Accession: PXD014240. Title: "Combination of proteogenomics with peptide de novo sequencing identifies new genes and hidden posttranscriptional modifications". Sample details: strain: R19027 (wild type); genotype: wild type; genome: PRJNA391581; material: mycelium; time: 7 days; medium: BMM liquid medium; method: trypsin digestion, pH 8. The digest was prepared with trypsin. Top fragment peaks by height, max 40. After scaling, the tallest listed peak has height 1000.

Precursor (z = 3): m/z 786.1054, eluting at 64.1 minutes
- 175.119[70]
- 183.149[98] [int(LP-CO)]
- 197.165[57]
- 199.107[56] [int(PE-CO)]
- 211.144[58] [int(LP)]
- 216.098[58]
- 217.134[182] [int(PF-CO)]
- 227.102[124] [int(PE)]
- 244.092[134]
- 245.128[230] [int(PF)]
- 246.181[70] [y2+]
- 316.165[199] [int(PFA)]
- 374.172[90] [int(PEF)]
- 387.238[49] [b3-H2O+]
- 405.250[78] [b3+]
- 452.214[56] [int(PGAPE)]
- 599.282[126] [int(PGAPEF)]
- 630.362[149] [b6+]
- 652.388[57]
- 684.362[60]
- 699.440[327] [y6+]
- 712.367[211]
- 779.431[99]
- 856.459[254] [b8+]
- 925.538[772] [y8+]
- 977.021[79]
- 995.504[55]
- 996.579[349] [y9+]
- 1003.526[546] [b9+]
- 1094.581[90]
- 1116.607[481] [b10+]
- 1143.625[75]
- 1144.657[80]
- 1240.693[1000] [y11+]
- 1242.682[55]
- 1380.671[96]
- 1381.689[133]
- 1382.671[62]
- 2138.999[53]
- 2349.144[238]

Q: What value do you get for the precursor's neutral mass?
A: The calculation (m/z − 1.00728) × 3 returns 2355.294 Da.

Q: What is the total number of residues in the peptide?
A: Residue count: 21.

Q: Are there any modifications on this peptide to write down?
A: The answer is no.

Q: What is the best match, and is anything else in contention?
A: KYLPGAPEFIPFAPEPVKEVK
Estimated probability: 99%